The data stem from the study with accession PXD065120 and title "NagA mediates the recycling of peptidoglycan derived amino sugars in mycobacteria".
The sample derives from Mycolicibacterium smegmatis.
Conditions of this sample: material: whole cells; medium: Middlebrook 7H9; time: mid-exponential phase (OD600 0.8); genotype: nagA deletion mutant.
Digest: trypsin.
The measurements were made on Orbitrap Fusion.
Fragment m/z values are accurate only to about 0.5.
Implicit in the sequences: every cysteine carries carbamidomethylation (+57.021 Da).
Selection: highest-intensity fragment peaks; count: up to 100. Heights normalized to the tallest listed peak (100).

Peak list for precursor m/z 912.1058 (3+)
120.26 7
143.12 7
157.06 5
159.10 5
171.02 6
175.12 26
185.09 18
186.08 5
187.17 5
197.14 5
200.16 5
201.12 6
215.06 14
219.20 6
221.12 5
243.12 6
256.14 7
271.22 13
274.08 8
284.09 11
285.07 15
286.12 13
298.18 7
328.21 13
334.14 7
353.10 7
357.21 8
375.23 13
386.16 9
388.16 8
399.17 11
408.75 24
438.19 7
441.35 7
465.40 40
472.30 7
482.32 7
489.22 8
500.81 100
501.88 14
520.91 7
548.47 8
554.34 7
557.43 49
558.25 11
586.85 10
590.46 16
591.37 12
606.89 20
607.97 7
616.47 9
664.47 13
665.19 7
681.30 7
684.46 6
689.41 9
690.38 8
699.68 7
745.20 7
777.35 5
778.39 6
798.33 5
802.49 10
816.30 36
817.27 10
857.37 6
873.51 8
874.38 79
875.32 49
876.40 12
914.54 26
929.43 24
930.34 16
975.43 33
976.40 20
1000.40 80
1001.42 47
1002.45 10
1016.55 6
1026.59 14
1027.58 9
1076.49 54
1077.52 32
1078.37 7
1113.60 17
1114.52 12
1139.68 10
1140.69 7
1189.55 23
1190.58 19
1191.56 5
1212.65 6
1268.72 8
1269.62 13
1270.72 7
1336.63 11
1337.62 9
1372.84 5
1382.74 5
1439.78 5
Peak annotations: {"175.12": "y1", "375.23": "y3", "777.35": "y6", "874.38": "y7", "975.43": "y8", "1076.49": "y9", "1189.55": "y10", "1336.63": "y11", "285.07": "b2", "143.12": "b2²⁺", "386.16": "b3", "745.20": "b6", "816.30": "b7", "408.75": "b7²⁺", "929.43": "b8", "465.40": "b8²⁺", "1000.40": "b9", "500.81": "b9²⁺", "1113.60": "b10", "557.43": "b10²⁺", "1212.65": "b11", "606.89": "b11²⁺", "664.47": "b12²⁺", "157.06": "y1-H2O", "357.21": "y3-H2O", "802.49": "y14-H2O²⁺", "798.33": "b7-H2O", "159.10": "immonium W", "817.27": "b7 isotope", "875.32": "y7 isotope", "930.34": "b8 isotope", "976.40": "y8 isotope", "1001.42": "b9 isotope", "1077.52": "y9 isotope", "1114.52": "b10 isotope", "1190.58": "y10 isotope", "1337.62": "y11 isotope"}
Peptide call: M(+15.99)HTTEEALAIVDAFLTTPWSEAER [99%]
PTMs: oxidation on M1 | Share of listed intensity explained: 63% | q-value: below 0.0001 | From protein: Ribose-5-phosphate isomerase B (MSMEI_4566, I7FQK1) | Position in protein: 111-134 | Species: Mycolicibacterium smegmatis | Observed mass: 2733.296 Da | Residues the ladder does not order: M1-H2, T4-E6, W19-E21, A22-E23